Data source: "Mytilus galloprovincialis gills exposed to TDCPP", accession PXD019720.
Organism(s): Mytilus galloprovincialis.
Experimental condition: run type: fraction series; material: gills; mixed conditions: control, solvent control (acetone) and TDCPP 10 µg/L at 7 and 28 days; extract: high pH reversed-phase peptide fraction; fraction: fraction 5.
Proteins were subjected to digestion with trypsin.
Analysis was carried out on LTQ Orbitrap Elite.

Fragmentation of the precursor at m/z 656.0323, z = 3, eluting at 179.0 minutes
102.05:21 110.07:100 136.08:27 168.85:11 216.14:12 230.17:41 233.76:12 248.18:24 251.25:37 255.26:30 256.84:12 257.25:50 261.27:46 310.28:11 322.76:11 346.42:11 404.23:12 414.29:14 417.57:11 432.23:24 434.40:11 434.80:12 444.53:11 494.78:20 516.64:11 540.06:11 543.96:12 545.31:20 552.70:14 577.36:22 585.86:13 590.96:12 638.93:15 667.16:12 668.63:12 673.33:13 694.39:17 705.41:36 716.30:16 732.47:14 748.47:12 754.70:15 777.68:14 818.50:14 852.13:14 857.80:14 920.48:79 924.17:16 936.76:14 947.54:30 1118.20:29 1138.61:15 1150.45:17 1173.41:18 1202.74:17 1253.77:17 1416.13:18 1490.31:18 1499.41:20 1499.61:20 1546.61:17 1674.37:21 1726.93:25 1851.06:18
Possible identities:
- (tmt)-LAYQLEVPEASITFR: very high, 99%
PTMs: a TMT 6/10/11-plex tag on the N-terminus | Molecular formula: C88[13C]4H145N20[15N]O26 | Calculated monoisotopic mass: 1965.0774 Da | Error: -1.2 ppm | Matched intensity: 23% | Bond coverage: 7 of 14 | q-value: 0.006 | Residues the ladder does not order: L1-A2, P8-E9, A10-R15
Fragment ions:
mz,ion
102.05,immonium E
136.08,immonium Y
230.17,cleaved tag
414.29,b2
577.36,b3
694.39,y6
705.41,b4
818.50,b5
920.48,y8
947.54,b6